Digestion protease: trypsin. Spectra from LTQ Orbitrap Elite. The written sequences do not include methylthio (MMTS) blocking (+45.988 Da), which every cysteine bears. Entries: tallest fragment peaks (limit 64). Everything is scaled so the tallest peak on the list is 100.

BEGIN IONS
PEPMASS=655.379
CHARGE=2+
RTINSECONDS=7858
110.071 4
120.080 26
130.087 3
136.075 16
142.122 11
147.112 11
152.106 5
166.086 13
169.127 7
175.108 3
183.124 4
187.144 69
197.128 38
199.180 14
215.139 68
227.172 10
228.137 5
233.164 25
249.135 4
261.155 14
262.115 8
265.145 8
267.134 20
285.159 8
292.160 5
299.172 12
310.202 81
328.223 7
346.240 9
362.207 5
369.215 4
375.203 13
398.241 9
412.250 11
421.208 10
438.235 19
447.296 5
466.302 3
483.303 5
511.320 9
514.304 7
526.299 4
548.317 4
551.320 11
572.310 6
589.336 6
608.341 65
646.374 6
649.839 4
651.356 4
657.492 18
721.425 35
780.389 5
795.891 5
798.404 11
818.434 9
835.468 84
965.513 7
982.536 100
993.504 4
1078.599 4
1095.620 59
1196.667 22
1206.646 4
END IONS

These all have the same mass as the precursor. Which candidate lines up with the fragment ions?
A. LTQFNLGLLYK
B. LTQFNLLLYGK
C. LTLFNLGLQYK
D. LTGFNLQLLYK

Candidate C: LTLFNLGLQYK.

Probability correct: 99%
Peak annotations:
120.080 Imm-F
130.087 y1-NH3
136.075 Imm-Y
147.112 y1
187.144 a2
197.128 b2-H2O
215.139 b2
299.172 internal GLQ
328.223 b3
362.207 internal TLF
375.203 internal LFN
398.241 internal NLGL
421.208 y3-NH3
438.235 y3
548.317 y9^2
551.320 y4
572.310 b5-NH3
589.336 b5
608.341 y5
646.374 precursor-H2O^2
721.425 y6
818.434 y7-NH3
835.468 y7
965.513 y8-NH3
982.536 y8
1078.599 y9-NH3
1095.620 y9
1196.667 y10